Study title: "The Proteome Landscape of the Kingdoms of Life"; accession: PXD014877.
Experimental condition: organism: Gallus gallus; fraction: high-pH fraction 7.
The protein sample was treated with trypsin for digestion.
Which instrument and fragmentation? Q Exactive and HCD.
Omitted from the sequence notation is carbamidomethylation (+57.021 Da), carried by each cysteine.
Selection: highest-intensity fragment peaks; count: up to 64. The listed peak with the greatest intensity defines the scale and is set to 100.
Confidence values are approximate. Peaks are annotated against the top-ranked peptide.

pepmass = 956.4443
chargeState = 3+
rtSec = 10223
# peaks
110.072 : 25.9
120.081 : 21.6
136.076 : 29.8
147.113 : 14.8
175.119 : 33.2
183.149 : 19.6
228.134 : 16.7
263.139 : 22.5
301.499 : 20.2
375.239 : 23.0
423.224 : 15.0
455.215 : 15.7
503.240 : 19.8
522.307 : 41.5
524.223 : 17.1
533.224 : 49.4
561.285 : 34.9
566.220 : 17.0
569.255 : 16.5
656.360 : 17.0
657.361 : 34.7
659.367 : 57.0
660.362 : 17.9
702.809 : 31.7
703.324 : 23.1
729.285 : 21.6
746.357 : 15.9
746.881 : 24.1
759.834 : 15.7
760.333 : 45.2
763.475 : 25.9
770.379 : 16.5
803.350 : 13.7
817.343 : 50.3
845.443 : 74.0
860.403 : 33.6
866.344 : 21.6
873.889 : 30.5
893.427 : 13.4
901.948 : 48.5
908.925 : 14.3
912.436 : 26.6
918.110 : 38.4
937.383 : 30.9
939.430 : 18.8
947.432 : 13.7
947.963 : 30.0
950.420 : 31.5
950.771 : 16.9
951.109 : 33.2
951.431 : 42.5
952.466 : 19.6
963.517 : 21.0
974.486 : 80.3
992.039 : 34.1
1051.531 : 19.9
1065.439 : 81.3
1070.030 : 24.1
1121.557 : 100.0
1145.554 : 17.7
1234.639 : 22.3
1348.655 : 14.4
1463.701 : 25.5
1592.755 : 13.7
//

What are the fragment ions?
[(175.119, "y(1)"), (375.239, "y(3)"), (522.307, "y(4)"), (659.367, "y(5)"), (845.443, "y(6)"), (423.224, "y(6)(2+)"), (974.486, "y(7)"), (1121.557, "y(8)"), (561.285, "y(8)(2+)"), (1234.639, "y(9)"), (1463.701, "y(11)"), (1592.755, "y(12)"), (901.948, "y(14)(2+)"), (1070.030, "y(17)(2+)"), (566.220, "b(5)"), (729.285, "b(6)"), (866.344, "b(7)"), (937.383, "b(8)"), (1065.439, "b(9)"), (533.224, "b(9)(2+)"), (702.809, "b(12)(2+)"), (760.333, "b(13)(2+)"), (817.343, "b(14)(2+)"), (873.889, "b(15)(2+)"), (947.432, "b(16)(2+)"), (893.427, "y(14)-17(2+)"), (524.223, "b(9)-18(2+)"), (950.771, "precursor-17(3+)"), (228.134, "int. NL"), (455.215, "int. PLED"), (569.255, "int. PLEDN"), (110.072, "imm(H)"), (120.081, "imm(F)"), (136.076, "imm(Y)"), (951.109, "precursor-17(3+)+i")]

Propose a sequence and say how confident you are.
DPTDHYHAQPLEDNLFEWHFTVR [secure, 99%]

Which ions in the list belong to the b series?
b5, b6, b7, b8, b9, b12, b13, b14, b15 and b16.